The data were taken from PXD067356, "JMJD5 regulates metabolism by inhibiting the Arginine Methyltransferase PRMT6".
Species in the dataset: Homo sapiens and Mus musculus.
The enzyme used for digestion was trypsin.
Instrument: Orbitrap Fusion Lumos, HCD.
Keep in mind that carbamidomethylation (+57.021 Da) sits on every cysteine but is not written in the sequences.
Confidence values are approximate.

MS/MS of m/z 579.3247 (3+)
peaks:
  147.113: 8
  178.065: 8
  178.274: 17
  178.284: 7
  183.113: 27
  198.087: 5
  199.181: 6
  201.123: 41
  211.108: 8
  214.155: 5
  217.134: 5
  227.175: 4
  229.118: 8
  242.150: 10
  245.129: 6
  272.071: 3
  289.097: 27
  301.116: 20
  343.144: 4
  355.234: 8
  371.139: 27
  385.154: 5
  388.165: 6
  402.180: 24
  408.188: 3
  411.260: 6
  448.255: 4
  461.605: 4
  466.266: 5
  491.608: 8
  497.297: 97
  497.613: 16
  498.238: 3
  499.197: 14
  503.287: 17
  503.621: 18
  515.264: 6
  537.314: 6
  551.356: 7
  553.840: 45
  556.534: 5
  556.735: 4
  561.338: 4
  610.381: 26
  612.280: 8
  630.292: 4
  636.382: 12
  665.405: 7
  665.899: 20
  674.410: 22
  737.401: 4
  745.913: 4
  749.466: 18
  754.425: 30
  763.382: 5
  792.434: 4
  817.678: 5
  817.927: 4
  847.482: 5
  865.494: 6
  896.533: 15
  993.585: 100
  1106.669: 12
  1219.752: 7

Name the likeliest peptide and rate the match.
EVCQLLPFLVRYAK [99%]

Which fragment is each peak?
y1 147.113 | y4 537.314 | y5 636.382 | y6 749.466 | y7 896.533 | y8 993.585 | y8^2 497.297 | y9 1106.669 | y9^2 553.840 | y10 1219.752 | y10^2 610.381 | y11^2 674.410 | y12^2 754.425 | y12^3 503.287 | b2 229.118 | b5 630.292 | y11-17^2 665.899 | y12-17^2 745.913 | b2-18 211.108 | b3-18 371.139 | b4-18 499.197 | b5-18 612.280 | a2 201.123 | LL-28 internal 199.181 | QL-28 internal 214.155 | PF-28 internal 217.134 | LL internal 227.175 | QL internal 242.150 | PF internal 245.129 | CQ internal 289.097 | QLL internal 355.234 | VCQ internal 388.165 | CQL internal 402.180 | CQLL internal 515.264 | y12^3 isotope 503.621